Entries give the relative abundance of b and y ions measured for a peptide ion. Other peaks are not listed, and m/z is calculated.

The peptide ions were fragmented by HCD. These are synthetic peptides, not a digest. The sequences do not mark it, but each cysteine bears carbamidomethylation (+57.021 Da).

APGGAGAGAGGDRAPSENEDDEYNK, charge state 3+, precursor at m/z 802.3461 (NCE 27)
<pre>
147.11 134 y(1)
169.10 313 b(2)
226.12 226 b(3)
261.16 281 y(2)
283.14 408 b(4)
354.18 463 b(5)
411.20 253 b(6)
424.22 187 y(3)
482.24 298 b(7)
498.24 83 b(13)^2
533.75 85 b(14)^2
539.26 117 b(8)
553.26 238 y(4)
582.28 36 b(15)^2
610.29 105 b(9)
667.32 28 b(10)
668.29 160 y(5)
670.27 43 y(11)^2
690.32 49 b(17)^2
747.34 47 b(18)^2
783.32 61 y(6)
783.84 159 y(13)^2
811.86 55 b(19)^2
839.36 43 b(12)
841.35 37 y(14)^2
869.37 122 b(20)^2
869.86 184 y(15)^2
898.37 462 y(16)^2
912.36 29 y(7)
926.89 212 b(21)^2
933.89 251 y(17)^2
962.40 973 y(18)^2
991.41 211 b(22)^2
995.47 31 b(13)
997.92 270 y(19)^2
1026.43 894 y(20)^2
1061.95 270 y(21)^2
1066.50 21 b(14)
1072.94 81 b(23)^2
1090.46 240 y(22)^2
1118.97 1000 y(23)^2
1129.96 32 b(24)^2
1155.44 19 y(9)
1167.50 47 y(24)^2
1339.53 47 y(11)
</pre>

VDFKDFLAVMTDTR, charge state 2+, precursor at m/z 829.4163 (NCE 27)
<pre>
175.12 26 y(1)
215.10 50 b(2)
276.17 674 y(2)
362.17 63 b(3)
391.19 106 y(3)
490.27 53 b(4)
492.24 85 y(4)
605.29 206 b(5)
623.28 255 y(5)
648.83 210 y(11)^2
722.35 1000 y(6)
722.37 1000 y(12)^2
752.36 139 b(6)
779.88 121 y(13)^2
793.39 582 y(7)
865.45 181 b(7)
906.47 329 y(8)
936.48 108 b(8)
1035.55 131 b(9)
1053.54 323 y(9)
1166.59 40 b(10)
1168.57 656 y(10)
1267.64 19 b(11)
1296.66 65 y(11)
1382.67 133 b(12)
1443.73 16 y(12)
</pre>

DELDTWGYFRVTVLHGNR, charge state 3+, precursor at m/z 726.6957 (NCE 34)
<pre>
175.12 322 y(1)
242.12 80 y(4)^2
245.08 725 b(2)
483.24 117 y(4)
596.33 77 y(5)
599.84 113 y(10)^2
681.38 148 y(11)^2
709.89 702 y(12)^2
796.44 66 y(7)
802.93 630 y(13)^2
853.45 748 y(14)^2
910.96 1000 y(15)^2
967.51 470 y(16)^2
</pre>

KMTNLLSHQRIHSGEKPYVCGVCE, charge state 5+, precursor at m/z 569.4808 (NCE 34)
<pre>
148.06 1000 y(1)
181.10 22 b(3)^2
260.14 44 b(2)
308.09 743 y(2)
361.19 31 b(3)
394.72 8 b(7)^2
463.25 10 b(8)^2
475.23 24 b(4)
487.27 30 b(12)^3
527.28 89 b(9)^2
578.30 91 b(15)^3
588.32 89 b(5)
605.33 32 b(10)^2
621.00 41 b(16)^3
653.35 27 b(17)^3
661.87 18 b(11)^2
707.71 48 b(18)^3
730.40 63 b(12)^2
740.73 55 b(19)^3
790.39 21 y(20)^3
794.07 35 b(20)^3
802.43 21 b(14)^2
813.08 87 b(21)^3
828.40 22 y(21)^3
866.95 81 b(15)^2
931.00 54 b(16)^2
1053.55 17 b(9)
</pre>

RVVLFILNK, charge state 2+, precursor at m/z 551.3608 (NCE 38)
<pre>
147.11 1000 y(1)
261.16 447 y(2)
374.24 184 y(3)
374.24 184 y(6)^2
468.33 262 b(4)
615.40 917 b(5)
728.48 892 b(6)
841.57 202 b(7)
</pre>

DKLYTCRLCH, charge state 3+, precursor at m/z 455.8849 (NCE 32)
<pre>
156.08 1000 y(1)
244.13 95 b(2)
316.11 49 y(2)
357.21 59 b(3)
423.69 168 y(6)^2
429.19 22 y(3)
505.22 436 y(7)^2
561.76 271 y(8)^2
745.32 94 y(5)
846.37 204 y(6)
1009.43 50 y(7)
</pre>

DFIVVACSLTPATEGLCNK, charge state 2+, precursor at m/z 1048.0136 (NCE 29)
<pre>
147.11 27 y(1)
261.16 81 y(2)
263.10 356 b(2)
376.19 772 b(3)
421.19 161 y(3)
475.26 622 b(4)
534.27 35 y(4)
574.32 280 b(5)
591.29 220 y(5)
645.36 190 b(6)
720.33 84 y(6)
805.39 55 b(7)
821.38 130 y(7)
860.42 13 y(16)^2
892.42 73 y(8)
892.42 73 b(8)
989.47 1000 y(9)
1005.51 22 b(9)
1090.52 418 y(10)
1106.56 57 b(10)
1203.60 126 y(11)
1203.61 126 b(11)
1290.64 158 y(12)
1450.67 102 y(13)
1521.70 91 y(14)
</pre>